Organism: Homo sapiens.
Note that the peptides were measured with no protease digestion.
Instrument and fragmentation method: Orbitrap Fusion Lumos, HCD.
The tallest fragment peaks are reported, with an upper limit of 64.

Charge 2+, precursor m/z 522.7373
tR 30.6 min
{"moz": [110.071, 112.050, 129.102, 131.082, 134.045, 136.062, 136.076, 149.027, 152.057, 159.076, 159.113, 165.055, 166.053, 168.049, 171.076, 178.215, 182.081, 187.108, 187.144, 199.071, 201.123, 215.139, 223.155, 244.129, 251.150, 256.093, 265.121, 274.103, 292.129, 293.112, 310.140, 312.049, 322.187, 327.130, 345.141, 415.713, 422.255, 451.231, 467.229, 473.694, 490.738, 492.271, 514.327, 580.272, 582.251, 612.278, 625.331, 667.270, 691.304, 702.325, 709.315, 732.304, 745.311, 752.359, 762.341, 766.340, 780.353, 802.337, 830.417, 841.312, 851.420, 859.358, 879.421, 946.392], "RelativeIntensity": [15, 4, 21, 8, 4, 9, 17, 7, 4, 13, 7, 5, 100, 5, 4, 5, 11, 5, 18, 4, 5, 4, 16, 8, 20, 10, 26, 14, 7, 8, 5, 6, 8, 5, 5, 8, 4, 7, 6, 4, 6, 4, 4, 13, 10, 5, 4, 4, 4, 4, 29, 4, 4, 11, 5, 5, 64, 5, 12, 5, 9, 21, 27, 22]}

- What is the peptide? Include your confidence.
  HIAEEEAVM(+15.99) (prob. 0.99)

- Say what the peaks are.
  166.053 = y1, 265.121 = y2, 251.150 = b2, 322.187 = b3, 451.231 = b4, 580.272 = b5, 709.315 = b6, 780.353 = b7, 879.421 = b8, 201.123 = y2-CH4SO, 691.304 = b6-H2O, 762.341 = b7-H2O, 223.155 = a2, 752.359 = a7, 851.420 = a8, 490.738 = parent-CH4SO 2+, 110.071 = immonium H

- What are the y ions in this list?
  y1 and y2.

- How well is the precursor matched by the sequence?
  The calculated m/z equals 522.7370; accordingly, the error equals +0.7 ppm.